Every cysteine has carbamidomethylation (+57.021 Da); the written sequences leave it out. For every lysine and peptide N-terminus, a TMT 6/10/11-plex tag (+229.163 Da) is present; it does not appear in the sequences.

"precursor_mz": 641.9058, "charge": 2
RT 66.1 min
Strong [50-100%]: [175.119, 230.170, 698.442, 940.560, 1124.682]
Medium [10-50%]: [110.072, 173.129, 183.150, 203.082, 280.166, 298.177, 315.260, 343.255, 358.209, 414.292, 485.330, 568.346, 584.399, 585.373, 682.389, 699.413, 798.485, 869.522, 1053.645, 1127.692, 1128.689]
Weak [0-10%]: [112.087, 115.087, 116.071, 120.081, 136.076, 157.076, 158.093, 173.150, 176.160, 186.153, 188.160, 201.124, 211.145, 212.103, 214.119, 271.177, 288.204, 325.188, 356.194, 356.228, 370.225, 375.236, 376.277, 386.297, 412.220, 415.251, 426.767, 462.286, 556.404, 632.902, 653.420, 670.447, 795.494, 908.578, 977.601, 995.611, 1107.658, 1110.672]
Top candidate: LAAVNPISIR (confident)
Mods: only the fixed ones | Chemical formula: C55[13C]4H104N15[15N]O15 | Calculated monoisotopic mass: 1281.7972 Da | Error: -0.1 ppm | Matched intensity: 71% | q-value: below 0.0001 | Protein match: Probable 2-oxoadipate dehydrogenase complex component E1 homolog (Oadh, Q9VA02) | Location: 70-79 | Protein's organism: Drosophila melanogaster | Observed mass: 1281.797 Da | Residues whose order the peaks leave open: none
Fragment ions: b5 (698.44), cleaved tag (230.17), y1 (175.12), y9 (940.56), b3 (485.33), b4 (584.40), b1 (343.26), b2 (414.29), a1 (315.26), y8 (869.52), y5 (585.37), int. PI-CO (183.15), int. IS-CO (173.13), int. PIS (298.18), y6-NH3 (682.39), y5-NH3 (568.35), y3-NH3 (358.21), y7 (798.49), y6 (699.41), int. PIS-H2O (280.17), int. IS (201.12), y1-NH3 (158.09), y3 (375.24), a5 (670.45), b8-H2O (977.60), y2 (288.20), int. PI (211.15), int. VN (214.12), int. NPI (325.19), b7 (908.58), b6 (795.49), immonium R-NH3 (112.09), int. AAVN (356.19), a4 (556.40), a2 (386.30), b8 (995.61), precursor-H2O^2 (632.90), int. NPIS (412.22), int. NP (212.10), y2-NH3 (271.18)

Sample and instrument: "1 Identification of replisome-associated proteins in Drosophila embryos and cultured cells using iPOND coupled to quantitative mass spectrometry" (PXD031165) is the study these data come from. The sample analysed here came from Drosophila melanogaster. Sample details: extract: iPOND streptavidin pull-down of EdU-labelled nascent chromatin; multiplexed conditions: EdU pulse and thymidine chase replicates. Digestion was done with trypsin. Fragmentation used: HCD.